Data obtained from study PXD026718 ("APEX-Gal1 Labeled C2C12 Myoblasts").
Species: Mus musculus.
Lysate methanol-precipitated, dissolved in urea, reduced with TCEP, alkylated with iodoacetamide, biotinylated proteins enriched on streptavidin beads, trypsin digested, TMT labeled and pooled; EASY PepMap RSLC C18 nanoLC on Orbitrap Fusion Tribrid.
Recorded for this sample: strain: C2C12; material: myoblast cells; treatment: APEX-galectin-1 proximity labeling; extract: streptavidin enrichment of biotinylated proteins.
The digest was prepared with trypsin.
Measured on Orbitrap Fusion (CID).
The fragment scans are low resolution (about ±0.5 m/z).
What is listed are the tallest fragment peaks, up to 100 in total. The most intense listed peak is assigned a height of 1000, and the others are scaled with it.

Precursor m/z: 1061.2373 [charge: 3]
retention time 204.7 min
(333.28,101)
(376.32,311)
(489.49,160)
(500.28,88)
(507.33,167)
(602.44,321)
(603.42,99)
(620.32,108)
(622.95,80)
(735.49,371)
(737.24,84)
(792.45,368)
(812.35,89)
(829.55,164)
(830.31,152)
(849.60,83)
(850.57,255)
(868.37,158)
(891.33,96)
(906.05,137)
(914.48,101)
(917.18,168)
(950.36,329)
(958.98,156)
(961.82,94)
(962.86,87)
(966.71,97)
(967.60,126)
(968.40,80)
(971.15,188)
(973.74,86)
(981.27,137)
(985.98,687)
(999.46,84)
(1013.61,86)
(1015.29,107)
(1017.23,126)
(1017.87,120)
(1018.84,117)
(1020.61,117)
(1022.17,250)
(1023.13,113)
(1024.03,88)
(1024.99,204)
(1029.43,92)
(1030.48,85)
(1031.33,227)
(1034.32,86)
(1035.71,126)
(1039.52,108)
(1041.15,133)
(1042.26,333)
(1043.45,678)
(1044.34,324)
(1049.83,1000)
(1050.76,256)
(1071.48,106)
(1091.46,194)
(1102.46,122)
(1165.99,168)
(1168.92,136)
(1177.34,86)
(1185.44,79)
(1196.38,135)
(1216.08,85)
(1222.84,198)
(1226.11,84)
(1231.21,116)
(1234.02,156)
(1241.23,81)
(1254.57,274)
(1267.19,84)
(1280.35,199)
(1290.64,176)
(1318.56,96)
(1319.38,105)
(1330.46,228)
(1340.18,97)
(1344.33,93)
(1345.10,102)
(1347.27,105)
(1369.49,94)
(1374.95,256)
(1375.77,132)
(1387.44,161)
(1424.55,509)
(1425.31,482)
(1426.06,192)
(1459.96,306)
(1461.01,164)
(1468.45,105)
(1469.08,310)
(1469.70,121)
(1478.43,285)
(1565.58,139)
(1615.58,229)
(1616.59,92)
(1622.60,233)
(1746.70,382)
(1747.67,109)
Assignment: IIGPLEDNELFNQDDFHLLENIILK[TMT6plex], 0.99
Modifications: a TMT 6/10/11-plex tag on K25
Share of listed intensity explained: 23%
Peaks accounted for: y23+++ = 985.98; y11++ = 792.45; y3+ = 602.44; y1+ = 376.32; y10+ = 1469.08; y23++ = 1478.43; y19++ = 1280.35; y18++ = 1222.84; y14++ = 971.15; b22++ = 1290.64; y17++ = 1165.99; y5+ = 829.55; y2+ = 489.49; b21++ = 1234.02; b23++ = 1347.27; y20++ = 1345.10; y13++ = 914.48; y3+ M+1 = 603.42; b20++ = 1177.34; b17++ = 999.46